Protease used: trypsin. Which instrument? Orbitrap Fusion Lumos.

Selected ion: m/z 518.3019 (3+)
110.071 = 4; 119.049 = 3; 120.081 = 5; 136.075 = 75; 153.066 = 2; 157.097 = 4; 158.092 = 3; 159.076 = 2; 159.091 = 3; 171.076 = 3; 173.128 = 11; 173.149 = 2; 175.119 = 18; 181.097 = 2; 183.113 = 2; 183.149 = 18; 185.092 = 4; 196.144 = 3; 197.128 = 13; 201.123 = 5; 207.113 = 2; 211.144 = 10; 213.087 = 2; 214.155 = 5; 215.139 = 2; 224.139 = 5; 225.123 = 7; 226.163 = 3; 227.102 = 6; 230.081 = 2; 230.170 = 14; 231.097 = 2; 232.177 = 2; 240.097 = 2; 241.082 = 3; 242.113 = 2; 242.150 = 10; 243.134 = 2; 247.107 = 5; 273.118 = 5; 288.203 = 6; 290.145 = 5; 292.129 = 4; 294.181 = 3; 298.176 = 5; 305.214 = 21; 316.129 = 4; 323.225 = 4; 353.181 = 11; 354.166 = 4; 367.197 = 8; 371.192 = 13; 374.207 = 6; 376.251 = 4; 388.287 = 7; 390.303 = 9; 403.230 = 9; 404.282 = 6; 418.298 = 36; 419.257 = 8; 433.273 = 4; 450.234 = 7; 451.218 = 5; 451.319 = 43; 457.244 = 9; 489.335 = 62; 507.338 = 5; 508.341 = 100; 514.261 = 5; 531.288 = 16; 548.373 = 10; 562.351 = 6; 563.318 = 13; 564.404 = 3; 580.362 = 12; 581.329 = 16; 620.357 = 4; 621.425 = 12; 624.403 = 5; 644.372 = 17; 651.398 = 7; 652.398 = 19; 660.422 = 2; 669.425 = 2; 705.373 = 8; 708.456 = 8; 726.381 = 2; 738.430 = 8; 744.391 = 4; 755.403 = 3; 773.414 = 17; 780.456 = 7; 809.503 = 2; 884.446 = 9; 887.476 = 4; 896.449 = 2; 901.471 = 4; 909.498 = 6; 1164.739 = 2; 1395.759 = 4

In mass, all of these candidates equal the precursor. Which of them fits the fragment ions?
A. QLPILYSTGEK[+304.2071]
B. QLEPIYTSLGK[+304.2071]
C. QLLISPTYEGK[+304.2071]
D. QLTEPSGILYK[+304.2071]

QLEPIYTSLGK[+304.2071] (B).

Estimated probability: 0.99
Peak assignments: 508.341 y2, 136.075 imm Y, 451.319 y1, 305.214 intact tag, 581.329 b5, 563.318 b5-H2O, 371.192 b3, 621.425 y3, 353.181 b3-H2O, 242.150 b2, 708.456 y4, 225.123 b2-NH3, 450.234 b4-H2O, 374.207 internal PIY, 214.155 a2, 451.218 b4-NH3, 224.139 b2-H2O, 354.166 b3-NH3, 744.391 b6, 226.163 y1++, 726.381 b6-H2O, 809.503 y5